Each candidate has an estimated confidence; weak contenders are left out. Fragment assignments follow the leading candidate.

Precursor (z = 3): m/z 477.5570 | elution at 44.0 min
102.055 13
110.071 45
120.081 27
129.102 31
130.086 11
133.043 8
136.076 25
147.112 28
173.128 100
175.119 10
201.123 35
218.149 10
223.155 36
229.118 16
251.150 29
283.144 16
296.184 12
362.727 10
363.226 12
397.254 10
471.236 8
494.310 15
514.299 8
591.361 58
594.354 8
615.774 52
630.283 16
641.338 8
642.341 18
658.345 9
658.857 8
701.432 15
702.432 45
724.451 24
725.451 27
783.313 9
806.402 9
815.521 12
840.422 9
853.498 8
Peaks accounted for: 173.128 a2; 615.774 y10²⁺; 110.071 immonium H; 201.123 b2; 129.102 y1-H2O; 147.112 y1; 102.055 immonium E; 130.086 y1-NH3; 218.149 y2; 471.236 y8²⁺; 133.043 immonium C(cam)
What it could be:
- SLC[Carbamidomethyl]EH[Carbamidomethyl]DLAETAK (confidence 30%)

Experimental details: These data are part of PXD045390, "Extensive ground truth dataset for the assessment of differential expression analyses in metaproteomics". Peptides were generated by digestion with trypsin. These are HCD spectra acquired on Orbitrap Exploris 480.